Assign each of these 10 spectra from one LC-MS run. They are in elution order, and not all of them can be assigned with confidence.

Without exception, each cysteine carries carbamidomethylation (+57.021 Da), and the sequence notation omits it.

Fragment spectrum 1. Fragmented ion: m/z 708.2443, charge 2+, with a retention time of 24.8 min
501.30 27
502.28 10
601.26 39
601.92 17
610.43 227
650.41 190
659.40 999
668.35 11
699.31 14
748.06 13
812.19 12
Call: RS(ph)LS(ph)GSS(ph)PCPK
Estimated probability: 15%
Could also be: RS(ph)LSGS(ph)S(ph)PCPK [10%]; RSLS(ph)GS(ph)S(ph)PCPK [10%]
Assignments (best match):
501.30 27 y4
502.28 10 y4 M+1
601.26 39 none
601.92 17 none
610.43 227 none
650.41 190 b6-H3PO4 or y5-H2O
659.40 999 parent-H3PO4++
668.35 11 none
699.31 14 none
748.06 13 none
812.19 12 none

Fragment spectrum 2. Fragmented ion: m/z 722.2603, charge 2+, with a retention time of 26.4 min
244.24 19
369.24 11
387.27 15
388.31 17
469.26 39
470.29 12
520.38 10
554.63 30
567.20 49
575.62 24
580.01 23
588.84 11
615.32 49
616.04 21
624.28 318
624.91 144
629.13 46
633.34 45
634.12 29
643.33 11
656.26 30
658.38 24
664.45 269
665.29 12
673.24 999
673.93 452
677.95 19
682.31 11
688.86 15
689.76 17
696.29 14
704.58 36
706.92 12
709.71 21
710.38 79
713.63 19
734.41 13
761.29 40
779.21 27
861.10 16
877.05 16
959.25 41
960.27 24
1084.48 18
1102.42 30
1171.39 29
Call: VSMS(ph)PKS(ph)PQS(ph)R
Estimated probability: 90%
Could also be: VS(ph)MSPKS(ph)PQS(ph)R [5%]
Assignments (best match):
244.24 19 none
369.24 11 none
387.27 15 b4-H3PO4
388.31 17 none
469.26 39 y4-H3PO4
470.29 12 none
520.38 10 none
554.63 30 none
567.20 49 y4
575.62 24 none
580.01 23 none
588.84 11 none
615.32 49 none
616.04 21 none
624.28 318 none
624.91 144 none
629.13 46 y9++
633.34 45 none
634.12 29 none
643.33 11 none
656.26 30 none
658.38 24 none
664.45 269 none
665.29 12 none
673.24 999 parent-H3PO4++
673.93 452 none
677.95 19 none
682.31 11 none
688.86 15 none
689.76 17 none
696.29 14 none
704.58 36 none
706.92 12 none
709.71 21 none
710.38 79 b6
713.63 19 none
734.41 13 none
761.29 40 none
779.21 27 b7-H3PO4
861.10 16 none
877.05 16 none
959.25 41 y7
960.27 24 y7 M+1
1084.48 18 none
1102.42 30 b9
1171.39 29 b10-H3PO4

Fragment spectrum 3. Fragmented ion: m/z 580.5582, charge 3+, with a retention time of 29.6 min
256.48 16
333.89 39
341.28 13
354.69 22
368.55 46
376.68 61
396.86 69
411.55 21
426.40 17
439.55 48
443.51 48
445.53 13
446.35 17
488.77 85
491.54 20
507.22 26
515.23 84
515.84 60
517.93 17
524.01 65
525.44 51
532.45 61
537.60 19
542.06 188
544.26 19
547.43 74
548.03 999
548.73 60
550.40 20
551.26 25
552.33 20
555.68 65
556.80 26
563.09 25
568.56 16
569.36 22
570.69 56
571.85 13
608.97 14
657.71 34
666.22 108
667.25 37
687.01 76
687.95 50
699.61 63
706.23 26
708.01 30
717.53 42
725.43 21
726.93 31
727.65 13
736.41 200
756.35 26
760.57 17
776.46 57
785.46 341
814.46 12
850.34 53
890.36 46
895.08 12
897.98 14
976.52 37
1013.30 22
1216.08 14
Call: GIVRS(ph)PCGS(ph)PTGS(ph)PK
Estimated probability: 95%
Assignments:
256.48 16 none
333.89 39 none
341.28 13 none
354.69 22 none
368.55 46 none
376.68 61 b7-H3PO4++
396.86 69 y8-H3PO4++
411.55 21 none
426.40 17 none
439.55 48 none
443.51 48 none
445.53 13 none
446.35 17 none
488.77 85 b9-H3PO4++
491.54 20 none
507.22 26 none
515.23 84 none
515.84 60 none
517.93 17 none
524.01 65 none
525.44 51 none
532.45 61 none
537.60 19 none
542.06 188 none
544.26 19 none
547.43 74 none
548.03 999 parent-H3PO4+++
548.73 60 none
550.40 20 none
551.26 25 y5-H2O
552.33 20 none
555.68 65 none
556.80 26 none
563.09 25 none
568.56 16 none
569.36 22 y5
570.69 56 none
571.85 13 none
608.97 14 none
657.71 34 y11++
666.22 108 y6
667.25 37 y6 M+1
687.01 76 y12-H3PO4++
687.95 50 none
699.61 63 b13-H3PO4++
706.23 26 none
708.01 30 none
717.53 42 none
725.43 21 none
726.93 31 none
727.65 13 none
736.41 200 none
756.35 26 none
760.57 17 none
776.46 57 none
785.46 341 y13++
814.46 12 none
850.34 53 b7
890.36 46 none
895.08 12 none
897.98 14 none
976.52 37 b9-H3PO4
1013.30 22 none
1216.08 14 none

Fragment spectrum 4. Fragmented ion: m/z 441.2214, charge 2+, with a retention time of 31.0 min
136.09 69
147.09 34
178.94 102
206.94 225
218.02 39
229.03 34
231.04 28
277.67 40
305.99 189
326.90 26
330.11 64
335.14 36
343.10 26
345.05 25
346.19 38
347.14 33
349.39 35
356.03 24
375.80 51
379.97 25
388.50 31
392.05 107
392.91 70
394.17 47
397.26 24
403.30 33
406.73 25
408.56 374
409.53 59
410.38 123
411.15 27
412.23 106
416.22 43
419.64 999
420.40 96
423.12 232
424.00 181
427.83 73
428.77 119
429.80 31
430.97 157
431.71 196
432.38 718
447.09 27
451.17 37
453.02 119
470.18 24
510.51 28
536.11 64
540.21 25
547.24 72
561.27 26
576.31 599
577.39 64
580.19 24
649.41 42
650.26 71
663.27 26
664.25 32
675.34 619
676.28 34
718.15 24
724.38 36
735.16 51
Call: (carb)-YVETQAK
Estimated probability: 85%
Assignments:
136.09 69 none
147.09 34 y1
178.94 102 a1
206.94 225 b1
218.02 39 y2
229.03 34 none
231.04 28 none
277.67 40 none
305.99 189 b2
326.90 26 none
330.11 64 none
335.14 36 none
343.10 26 none
345.05 25 none
346.19 38 y3
347.14 33 none
349.39 35 none
356.03 24 none
375.80 51 none
379.97 25 none
388.50 31 none
392.05 107 none
392.91 70 none
394.17 47 none
397.26 24 none
403.30 33 none
406.73 25 none
408.56 374 none
409.53 59 none
410.38 123 none
411.15 27 none
412.23 106 none
416.22 43 none
419.64 999 none
420.40 96 none
423.12 232 none
424.00 181 none
427.83 73 none
428.77 119 none
429.80 31 none
430.97 157 none
431.71 196 none
432.38 718 parent-H2O++
447.09 27 y4
451.17 37 none
453.02 119 none
470.18 24 none
510.51 28 none
536.11 64 b4
540.21 25 none
547.24 72 none
561.27 26 none
576.31 599 y5
577.39 64 y5 M+1
580.19 24 none
649.41 42 none
650.26 71 none
663.27 26 none
664.25 32 b5
675.34 619 y6
676.28 34 y6 M+1
718.15 24 none
724.38 36 none
735.16 51 b6

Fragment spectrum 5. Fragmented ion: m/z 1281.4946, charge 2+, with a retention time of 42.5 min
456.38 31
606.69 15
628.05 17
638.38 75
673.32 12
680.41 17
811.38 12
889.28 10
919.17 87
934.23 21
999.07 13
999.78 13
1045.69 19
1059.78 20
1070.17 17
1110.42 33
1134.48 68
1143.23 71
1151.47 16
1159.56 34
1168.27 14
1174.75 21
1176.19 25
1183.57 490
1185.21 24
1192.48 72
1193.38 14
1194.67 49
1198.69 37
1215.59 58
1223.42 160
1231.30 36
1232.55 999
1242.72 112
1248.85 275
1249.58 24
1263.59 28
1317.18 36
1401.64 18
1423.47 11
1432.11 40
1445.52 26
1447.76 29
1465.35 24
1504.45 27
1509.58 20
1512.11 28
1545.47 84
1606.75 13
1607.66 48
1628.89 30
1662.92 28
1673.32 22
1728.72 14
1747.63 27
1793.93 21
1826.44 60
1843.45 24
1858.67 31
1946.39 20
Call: LRADS(ph)IS(ph)EEADS(ph)EPESSVLCK
Estimated probability: 40%
Could also be: LRADS(ph)IS(ph)EEADSEPES(ph)SVLCK [40%]; LRADS(ph)IS(ph)EEADSEPESS(ph)VLCK [15%]
Assignments (best match):
456.38 31 b4
606.69 15 none
628.05 17 none
638.38 75 b6-H3PO4
673.32 12 none
680.41 17 none
811.38 12 none
889.28 10 none
919.17 87 none
934.23 21 none
999.07 13 none
999.78 13 none
1045.69 19 none
1059.78 20 none
1070.17 17 none
1110.42 33 none
1134.48 68 b10-H3PO4
1143.23 71 none
1151.47 16 none
1159.56 34 b20-H3PO4++
1168.27 14 none
1174.75 21 none
1176.19 25 y20-H3PO4++
1183.57 490 none
1185.21 24 none
1192.48 72 none
1193.38 14 none
1194.67 49 none
1198.69 37 y10-NH3
1215.59 58 none
1223.42 160 none
1231.30 36 none
1232.55 999 none
1242.72 112 none
1248.85 275 none
1249.58 24 b11-H3PO4
1263.59 28 none
1317.18 36 none
1401.64 18 none
1423.47 11 none
1432.11 40 none
1445.52 26 none
1447.76 29 none
1465.35 24 none
1504.45 27 none
1509.58 20 none
1512.11 28 none
1545.47 84 b13-H3PO4
1606.75 13 none
1607.66 48 none
1628.89 30 none
1662.92 28 none
1673.32 22 none
1728.72 14 y15-H3PO4
1747.63 27 none
1793.93 21 none
1826.44 60 none
1843.45 24 none
1858.67 31 b16-H3PO4
1946.39 20 none

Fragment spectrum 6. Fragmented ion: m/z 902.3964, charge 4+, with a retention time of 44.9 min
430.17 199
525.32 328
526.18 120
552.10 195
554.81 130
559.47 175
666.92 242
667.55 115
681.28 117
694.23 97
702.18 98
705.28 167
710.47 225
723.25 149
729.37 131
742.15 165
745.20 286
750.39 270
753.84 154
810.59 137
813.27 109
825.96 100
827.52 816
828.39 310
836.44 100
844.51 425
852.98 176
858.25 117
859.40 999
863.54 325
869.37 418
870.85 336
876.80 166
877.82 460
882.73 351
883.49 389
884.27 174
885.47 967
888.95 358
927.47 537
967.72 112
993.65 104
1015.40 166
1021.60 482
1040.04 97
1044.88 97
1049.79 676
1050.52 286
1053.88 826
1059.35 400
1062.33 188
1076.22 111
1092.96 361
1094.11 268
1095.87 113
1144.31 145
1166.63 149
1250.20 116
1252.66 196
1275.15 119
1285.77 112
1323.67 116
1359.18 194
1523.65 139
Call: SAGDVPVTTSDAFATSGGMAEPGS(ph)PKAPVS(ph)PDSAQR isolated at M+1
Estimated probability: 65%
Could also be: SAGDVPVTTSDAFATSGGMAEPGS(ph)PKAPVSPDS(ph)AQR isolated at M+1 [25%]
Assignments (best match):
430.17 199 b5
525.32 328 none
526.18 120 none
552.10 195 none
554.81 130 none
559.47 175 none
666.92 242 y12++
667.55 115 none
681.28 117 none
694.23 97 none
702.18 98 none
705.28 167 none
710.47 225 none
723.25 149 none
729.37 131 none
742.15 165 none
745.20 286 none
750.39 270 y13++
753.84 154 none
810.59 137 none
813.27 109 none
825.96 100 none
827.52 816 y15++
828.39 310 none
836.44 100 none
844.51 425 none
852.98 176 none
858.25 117 none
859.40 999 y25+++
863.54 325 none
869.37 418 none
870.85 336 none
876.80 166 b19++
877.82 460 parent-H3PO4++++
882.73 351 none
883.49 389 none
884.27 174 none
885.47 967 none
888.95 358 none
927.47 537 none
967.72 112 none
993.65 104 none
1015.40 166 none
1021.60 482 y19++
1040.04 97 none
1044.88 97 none
1049.79 676 y20++
1050.52 286 none
1053.88 826 b23++
1059.35 400 none
1062.33 188 none
1076.22 111 none
1092.96 361 none
1094.11 268 none
1095.87 113 none
1144.31 145 y22++
1166.63 149 none
1250.20 116 b26++
1252.66 196 none
1275.15 119 none
1285.77 112 b27++
1323.67 116 none
1359.18 194 none
1523.65 139 none

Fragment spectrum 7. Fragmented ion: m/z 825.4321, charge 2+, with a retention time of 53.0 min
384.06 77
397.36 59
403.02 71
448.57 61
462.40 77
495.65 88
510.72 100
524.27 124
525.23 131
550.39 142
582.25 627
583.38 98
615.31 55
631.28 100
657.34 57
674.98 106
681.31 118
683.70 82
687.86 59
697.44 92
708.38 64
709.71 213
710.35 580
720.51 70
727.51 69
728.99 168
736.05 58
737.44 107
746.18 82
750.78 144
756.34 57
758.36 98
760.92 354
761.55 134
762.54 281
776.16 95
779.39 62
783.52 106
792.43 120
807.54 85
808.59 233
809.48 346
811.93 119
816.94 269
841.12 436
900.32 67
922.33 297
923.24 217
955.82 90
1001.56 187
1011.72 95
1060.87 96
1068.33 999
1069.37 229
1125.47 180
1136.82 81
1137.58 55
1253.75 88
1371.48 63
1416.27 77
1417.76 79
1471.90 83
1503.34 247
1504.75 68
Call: (carb)-DVQQTILQVGQYSK
Estimated probability: 90%
Assignments:
384.06 77 none
397.36 59 none
403.02 71 none
448.57 61 none
462.40 77 none
495.65 88 none
510.72 100 none
524.27 124 none
525.23 131 y4
550.39 142 none
582.25 627 y5
583.38 98 y5 M+1
615.31 55 b5
631.28 100 none
657.34 57 none
674.98 106 none
681.31 118 y6
683.70 82 none
687.86 59 y12-H2O++
697.44 92 none
708.38 64 none
709.71 213 none
710.35 580 b6-H2O
720.51 70 none
727.51 69 none
728.99 168 none
736.05 58 none
737.44 107 none
746.18 82 none
750.78 144 none
756.34 57 none
758.36 98 none
760.92 354 none
761.55 134 none
762.54 281 none
776.16 95 none
779.39 62 none
783.52 106 none
792.43 120 none
807.54 85 none
808.59 233 none
809.48 346 y7
811.93 119 none
816.94 269 none
841.12 436 b7
900.32 67 none
922.33 297 y8
923.24 217 y8 M+1
955.82 90 none
1001.56 187 none
1011.72 95 none
1060.87 96 none
1068.33 999 b9
1069.37 229 b9 M+1
1125.47 180 b10
1136.82 81 none
1137.58 55 none
1253.75 88 b11
1371.48 63 none
1416.27 77 none
1417.76 79 none
1471.90 83 none
1503.34 247 none
1504.75 68 none

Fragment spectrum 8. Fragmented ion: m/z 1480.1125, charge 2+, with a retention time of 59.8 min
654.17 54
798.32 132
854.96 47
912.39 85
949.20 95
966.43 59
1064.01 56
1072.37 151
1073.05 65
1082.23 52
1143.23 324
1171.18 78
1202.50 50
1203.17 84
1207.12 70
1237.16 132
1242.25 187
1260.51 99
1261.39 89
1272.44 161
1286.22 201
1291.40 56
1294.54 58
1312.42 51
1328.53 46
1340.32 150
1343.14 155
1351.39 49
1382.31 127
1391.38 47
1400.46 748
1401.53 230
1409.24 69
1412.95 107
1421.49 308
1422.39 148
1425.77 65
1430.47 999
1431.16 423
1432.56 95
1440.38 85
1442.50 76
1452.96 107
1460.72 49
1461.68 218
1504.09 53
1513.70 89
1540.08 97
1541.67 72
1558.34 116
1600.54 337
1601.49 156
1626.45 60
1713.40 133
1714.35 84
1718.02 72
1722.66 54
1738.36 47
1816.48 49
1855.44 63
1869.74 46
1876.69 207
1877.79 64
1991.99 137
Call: GTGGDS(ph)GPEEDYLSLGAEACNFMQSSAK isolated at M+1
Estimated probability: 85%
Assignments:
654.17 54 none
798.32 132 y7
854.96 47 none
912.39 85 y8
949.20 95 b10-H2O
966.43 59 none
1064.01 56 b11-H2O
1072.37 151 y9
1073.05 65 none
1082.23 52 b11
1143.23 324 y10
1171.18 78 none
1202.50 50 y22++
1203.17 84 none
1207.12 70 none
1237.16 132 y23-H3PO4++
1242.25 187 none
1260.51 99 b13-H3PO4
1261.39 89 b13-H3PO4 M+1
1272.44 161 y11
1286.22 201 y23++
1291.40 56 none
1294.54 58 y24-H3PO4++
1312.42 51 none
1328.53 46 none
1340.32 150 b13-H2O
1343.14 155 y12 or y24++
1351.39 49 y26-H3PO4++
1382.31 127 y13-H2O
1391.38 47 y26-H2O++
1400.46 748 y13
1401.53 230 y13 M+1
1409.24 69 none
1412.95 107 none
1421.49 308 none
1422.39 148 none
1425.77 65 none
1430.47 999 parent-H3PO4++
1431.16 423 none
1432.56 95 none
1440.38 85 none
1442.50 76 none
1452.96 107 none
1460.72 49 none
1461.68 218 none
1504.09 53 none
1513.70 89 y14
1540.08 97 none
1541.67 72 none
1558.34 116 b15
1600.54 337 y15
1601.49 156 y15 M+1
1626.45 60 none
1713.40 133 y16
1714.35 84 y16 M+1
1718.02 72 none
1722.66 54 none
1738.36 47 none
1816.48 49 none
1855.44 63 none
1869.74 46 none
1876.69 207 y17
1877.79 64 y17 M+1
1991.99 137 y18

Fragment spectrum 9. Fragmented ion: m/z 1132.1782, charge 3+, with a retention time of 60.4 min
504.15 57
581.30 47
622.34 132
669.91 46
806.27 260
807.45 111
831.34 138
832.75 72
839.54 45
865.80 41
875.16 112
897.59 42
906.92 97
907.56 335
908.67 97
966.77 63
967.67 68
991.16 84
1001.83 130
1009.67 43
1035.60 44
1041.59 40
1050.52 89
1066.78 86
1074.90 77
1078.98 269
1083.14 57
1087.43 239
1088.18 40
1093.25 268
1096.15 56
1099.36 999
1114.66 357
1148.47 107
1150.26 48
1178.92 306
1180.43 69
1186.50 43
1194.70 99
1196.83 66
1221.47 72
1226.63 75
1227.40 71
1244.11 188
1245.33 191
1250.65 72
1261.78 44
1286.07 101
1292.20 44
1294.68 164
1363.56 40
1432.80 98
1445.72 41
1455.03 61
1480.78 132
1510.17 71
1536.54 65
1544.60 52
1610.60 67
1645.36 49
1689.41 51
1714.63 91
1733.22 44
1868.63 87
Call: IASSSSENNFLSGS(ph)PSSPMGDILQTPQFQMR isolated at M+1
Estimated probability: 80%
Could also be: IASSSSENNFLSGSPSS(ph)PMGDILQTPQFQMR isolated at M+1 [5%]
Assignments (best match):
504.15 57 none
581.30 47 y4
622.34 132 none
669.91 46 none
806.27 260 y6
807.45 111 y6 M+1
831.34 138 y14++
832.75 72 none
839.54 45 none
865.80 41 none
875.16 112 y15++
897.59 42 none
906.92 97 none
907.56 335 y7
908.67 97 y7 M+1
966.77 63 none
967.67 68 none
991.16 84 none
1001.83 130 y18-H3PO4++
1009.67 43 none
1035.60 44 y8
1041.59 40 y18-H2O++
1050.52 89 y18++
1066.78 86 b21++
1074.90 77 none
1078.98 269 y19++
1083.14 57 none
1087.43 239 none
1088.18 40 none
1093.25 268 none
1096.15 56 none
1099.36 999 parent-H3PO4+++
1114.66 357 b22-H2O++
1148.47 107 y9
1150.26 48 none
1178.92 306 y21++
1180.43 69 none
1186.50 43 none
1194.70 99 none
1196.83 66 none
1221.47 72 none
1226.63 75 none
1227.40 71 none
1244.11 188 none
1245.33 191 none
1250.65 72 none
1261.78 44 y10
1286.07 101 none
1292.20 44 none
1294.68 164 b13 or b25++
1363.56 40 b14-H3PO4
1432.80 98 none
1445.72 41 none
1455.03 61 none
1480.78 132 b28++
1510.17 71 none
1536.54 65 none
1544.60 52 b29++
1610.60 67 none
1645.36 49 none
1689.41 51 none
1714.63 91 b17-H2O
1733.22 44 none
1868.63 87 none

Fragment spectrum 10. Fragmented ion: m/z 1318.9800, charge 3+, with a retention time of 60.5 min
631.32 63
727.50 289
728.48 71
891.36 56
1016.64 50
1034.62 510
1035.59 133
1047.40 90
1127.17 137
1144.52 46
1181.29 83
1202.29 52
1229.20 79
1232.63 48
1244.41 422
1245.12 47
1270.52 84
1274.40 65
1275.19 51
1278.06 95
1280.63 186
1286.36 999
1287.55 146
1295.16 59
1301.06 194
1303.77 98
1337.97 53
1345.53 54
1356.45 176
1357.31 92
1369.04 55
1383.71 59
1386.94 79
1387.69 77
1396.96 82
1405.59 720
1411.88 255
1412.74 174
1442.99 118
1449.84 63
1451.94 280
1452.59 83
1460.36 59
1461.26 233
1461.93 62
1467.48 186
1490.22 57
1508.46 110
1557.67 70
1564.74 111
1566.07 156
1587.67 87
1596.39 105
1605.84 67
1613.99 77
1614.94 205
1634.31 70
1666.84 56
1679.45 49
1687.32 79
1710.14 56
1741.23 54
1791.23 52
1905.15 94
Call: FTSSQTQS(ph)PTPPKPPS(ph)PSFELGLSNFPPLPGAAGNLK isolated at M+1
Estimated probability: 20%
Could also be: FTSSQTQS(ph)PTPPKPPSPSFELGLS(ph)NFPPLPGAAGNLK isolated at M+1 [20%]; FTSSQTQSPT(ph)PPKPPS(ph)PSFELGLSN(deam)FPPLPGAAGNLK [20%]
Assignments (best match):
631.32 63 none
727.50 289 y8
728.48 71 y8 M+1
891.36 56 none
1016.64 50 y11-H2O
1034.62 510 y11
1035.59 133 y11 M+1
1047.40 90 b10-H3PO4
1127.17 137 none
1144.52 46 b11-H3PO4
1181.29 83 b22-H3PO4++
1202.29 52 none
1229.20 79 none
1232.63 48 none
1244.41 422 y24++
1245.12 47 none
1270.52 84 none
1274.40 65 none
1275.19 51 none
1278.06 95 b23-NH3++ or b23-H2O++
1280.63 186 none
1286.36 999 parent-H3PO4+++
1287.55 146 none
1295.16 59 none
1301.06 194 none
1303.77 98 none
1337.97 53 b25-H3PO4++
1345.53 54 none
1356.45 176 y27-H3PO4++ or y26++
1357.31 92 none
1369.04 55 none
1383.71 59 none
1386.94 79 none
1387.69 77 none
1396.96 82 none
1405.59 720 y27++
1411.88 255 b26-H3PO4++
1412.74 174 none
1442.99 118 none
1449.84 63 none
1451.94 280 b26-H2O++
1452.59 83 none
1460.36 59 b27-H3PO4++
1461.26 233 none
1461.93 62 none
1467.48 186 b13
1490.22 57 none
1508.46 110 none
1557.67 70 b28++
1564.74 111 b14
1566.07 156 none
1587.67 87 y30++
1596.39 105 none
1605.84 67 none
1613.99 77 b30-H3PO4++
1614.94 205 none
1634.31 70 none
1666.84 56 none
1679.45 49 none
1687.32 79 none
1710.14 56 none
1741.23 54 none
1791.23 52 none
1905.15 94 none

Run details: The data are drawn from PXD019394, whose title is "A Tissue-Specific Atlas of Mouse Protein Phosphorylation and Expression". The sample derives from Mus musculus. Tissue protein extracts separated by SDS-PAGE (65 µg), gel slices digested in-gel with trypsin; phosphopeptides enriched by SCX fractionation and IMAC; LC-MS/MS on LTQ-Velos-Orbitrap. Recorded for this sample: run type: fraction series; material: testis; extract: phosphopeptides, SCX-IMAC enrichment; fraction: 3. Protease for the digest: trypsin. Fragmentation mode: CID. Fragments were measured at unit resolution, so match them within 0.5 m/z.